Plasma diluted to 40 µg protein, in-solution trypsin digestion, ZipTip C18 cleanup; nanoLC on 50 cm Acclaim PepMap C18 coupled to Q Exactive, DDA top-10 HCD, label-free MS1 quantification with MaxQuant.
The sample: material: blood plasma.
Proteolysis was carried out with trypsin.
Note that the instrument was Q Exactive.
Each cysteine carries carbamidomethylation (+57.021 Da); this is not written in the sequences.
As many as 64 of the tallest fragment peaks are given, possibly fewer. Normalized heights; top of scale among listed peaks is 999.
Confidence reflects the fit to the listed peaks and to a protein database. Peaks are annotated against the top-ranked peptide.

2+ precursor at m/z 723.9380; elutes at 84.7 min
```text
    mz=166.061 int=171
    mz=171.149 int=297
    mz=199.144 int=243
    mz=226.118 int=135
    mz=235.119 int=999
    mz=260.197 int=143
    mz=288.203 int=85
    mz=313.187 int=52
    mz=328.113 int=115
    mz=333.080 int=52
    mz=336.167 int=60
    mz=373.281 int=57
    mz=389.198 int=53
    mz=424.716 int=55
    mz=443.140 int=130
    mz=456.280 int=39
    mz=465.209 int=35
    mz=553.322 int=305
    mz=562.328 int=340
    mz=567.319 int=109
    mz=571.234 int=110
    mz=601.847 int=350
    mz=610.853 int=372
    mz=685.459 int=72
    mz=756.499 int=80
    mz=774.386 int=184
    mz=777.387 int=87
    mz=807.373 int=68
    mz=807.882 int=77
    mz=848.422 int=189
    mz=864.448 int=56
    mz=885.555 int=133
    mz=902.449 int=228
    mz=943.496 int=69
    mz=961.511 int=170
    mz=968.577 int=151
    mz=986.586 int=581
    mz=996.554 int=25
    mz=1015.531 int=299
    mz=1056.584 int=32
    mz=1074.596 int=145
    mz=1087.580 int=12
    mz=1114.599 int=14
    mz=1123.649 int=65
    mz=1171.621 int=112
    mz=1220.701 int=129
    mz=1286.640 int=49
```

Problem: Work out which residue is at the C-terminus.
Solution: Lysine, symbol K.

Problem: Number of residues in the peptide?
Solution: It contains 13 residues.

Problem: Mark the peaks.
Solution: 260.197 y2 +LK, 373.281 y3 +L, 685.459 y6 +LQA, 756.499 y7 +A, 986.586 y9 +TE, 1123.649 y10 +H, 1220.701 y11 +P, 610.853 y11++, 1074.596 b10, 968.577 y9-H2O, 553.322 y10-H2O++, 601.847 y11-H2O++, 1056.584 b10-H2O, 235.119 internal PH, 313.187 internal ALQ, 336.167 internal PHT, 465.209 internal PHTE

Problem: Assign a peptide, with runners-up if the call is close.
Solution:
1. LIPHTEALQALLK (99%)
Likely also present: VVVSGLPDDDGVIQYGHELR/3 at m/z 723.37, with 199.144 b2, 288.203 y2, 774.386 y6, 902.449 y7, 1015.531 y8, 1114.599 y9, 1171.621 y10